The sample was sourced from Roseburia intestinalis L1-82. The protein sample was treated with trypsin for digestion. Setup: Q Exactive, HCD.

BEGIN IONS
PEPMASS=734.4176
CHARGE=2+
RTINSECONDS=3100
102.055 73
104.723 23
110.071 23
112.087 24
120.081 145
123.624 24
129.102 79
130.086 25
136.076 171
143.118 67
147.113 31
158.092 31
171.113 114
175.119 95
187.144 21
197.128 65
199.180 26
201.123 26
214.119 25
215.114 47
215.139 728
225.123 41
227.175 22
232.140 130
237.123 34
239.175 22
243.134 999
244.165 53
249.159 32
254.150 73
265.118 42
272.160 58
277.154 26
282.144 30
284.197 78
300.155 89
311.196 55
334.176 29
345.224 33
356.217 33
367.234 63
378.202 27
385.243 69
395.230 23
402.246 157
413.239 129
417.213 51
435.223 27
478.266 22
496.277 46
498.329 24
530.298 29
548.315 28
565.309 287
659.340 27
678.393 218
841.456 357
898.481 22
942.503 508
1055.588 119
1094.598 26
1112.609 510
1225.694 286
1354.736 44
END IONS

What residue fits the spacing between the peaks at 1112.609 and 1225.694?
Observed 113.085, residue mass 113.084, matched to leucine or isoleucine (L/I).

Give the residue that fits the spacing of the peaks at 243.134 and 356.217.
gap=113.083; residue=leucine or isoleucine (L/I); residue mass=113.084

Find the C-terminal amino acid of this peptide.
That is arginine (R).

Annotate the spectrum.
175.119 = y1 +R; 232.140 = y2 +G; 345.224 = y3 +I; 402.246 = y4 +G; 565.309 = y5 +Y; 678.393 = y6 +I; 841.456 = y7 +Y; 942.503 = y8 +T; 1055.588 = y9 +L; 1112.609 = y10 +G; 1225.694 = y11 +I; 1354.736 = y12 +E; 243.134 = b2 +IE; 356.217 = b3 +I; 413.239 = b4 +G; 158.092 = y1-NH3; 215.114 = y2-NH3; 1094.598 = y10-H2O; 225.123 = b2-H2O; 395.230 = b4-H2O; 215.139 = a2; 385.243 = a4; 143.118 = int. IG-CO; 171.113 = int. IG; 237.123 = int. TY-CO; 249.159 = int. YI-CO; 254.150 = int. GLT-H2O; 265.118 = int. TY; 272.160 = int. GLT; 277.154 = int. YI; 282.144 = int. EIG-H2O; 284.197 = int. IGL; 300.155 = int. EIG; 334.176 = int. IYG; 378.202 = int. LTY; 435.223 = int. GLTY; 102.055 = imm(E); 112.087 = imm(R-NH3); 136.076 = imm(Y)

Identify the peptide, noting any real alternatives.
* IEIGLTYIYGIGR (confident)

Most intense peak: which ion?
The peak at m/z 243.134 is assigned to b2, which represents the first 2 residues (IE), charge 1+.

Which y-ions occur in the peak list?
y1, y2, y3, y4, y5, y6, y7, y8, y9, y10, y11 and y12.